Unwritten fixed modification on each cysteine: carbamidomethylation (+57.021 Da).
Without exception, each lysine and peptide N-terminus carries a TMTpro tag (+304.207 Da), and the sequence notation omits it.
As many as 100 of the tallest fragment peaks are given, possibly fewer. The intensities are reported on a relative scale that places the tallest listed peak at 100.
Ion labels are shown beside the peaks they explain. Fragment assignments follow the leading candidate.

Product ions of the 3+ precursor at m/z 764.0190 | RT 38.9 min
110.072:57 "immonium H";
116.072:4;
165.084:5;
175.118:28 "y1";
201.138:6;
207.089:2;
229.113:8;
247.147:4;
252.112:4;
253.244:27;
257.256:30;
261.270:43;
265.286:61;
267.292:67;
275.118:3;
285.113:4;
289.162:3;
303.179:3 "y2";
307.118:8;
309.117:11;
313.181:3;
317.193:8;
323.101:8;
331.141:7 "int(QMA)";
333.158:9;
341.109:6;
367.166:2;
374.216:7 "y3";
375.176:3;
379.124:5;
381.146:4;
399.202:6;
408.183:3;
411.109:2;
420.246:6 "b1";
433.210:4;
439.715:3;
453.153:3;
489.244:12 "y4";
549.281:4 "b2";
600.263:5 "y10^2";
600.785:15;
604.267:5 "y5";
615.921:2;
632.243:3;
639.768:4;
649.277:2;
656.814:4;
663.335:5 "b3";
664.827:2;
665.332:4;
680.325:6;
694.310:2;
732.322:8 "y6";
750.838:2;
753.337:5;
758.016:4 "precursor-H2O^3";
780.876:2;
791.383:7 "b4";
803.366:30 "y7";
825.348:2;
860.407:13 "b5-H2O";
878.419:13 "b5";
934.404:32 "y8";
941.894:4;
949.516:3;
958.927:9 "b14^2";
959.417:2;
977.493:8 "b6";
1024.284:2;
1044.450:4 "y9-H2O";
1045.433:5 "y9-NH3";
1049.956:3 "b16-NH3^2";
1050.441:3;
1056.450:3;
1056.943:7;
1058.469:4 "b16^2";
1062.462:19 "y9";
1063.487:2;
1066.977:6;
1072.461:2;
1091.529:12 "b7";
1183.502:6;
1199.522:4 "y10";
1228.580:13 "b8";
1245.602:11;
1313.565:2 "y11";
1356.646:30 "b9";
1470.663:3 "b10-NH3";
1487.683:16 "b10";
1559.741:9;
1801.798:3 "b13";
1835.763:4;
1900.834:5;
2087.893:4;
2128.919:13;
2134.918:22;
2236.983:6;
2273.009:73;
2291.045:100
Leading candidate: DENQSVNHQMAQDDAQR [0.99]
Modified residues: only the fixed ones; Chemical formula: C84[13C]7H145N29[15N]2O36S; Precursor error: -0.6 ppm; Explained intensity: 35%; Bonds covered: 16 of 16; Source protein: Annexin (Anxa7, A0A8C2M2V3); Location: 307-323; Protein's organism: Cricetulus griseus; Stretches of unproven order: none

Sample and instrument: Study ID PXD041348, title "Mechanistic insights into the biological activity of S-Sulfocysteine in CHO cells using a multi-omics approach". The sample was sourced from Cricetulus griseus. Digestion: trypsin. Note that the instrument was timsTOF Pro.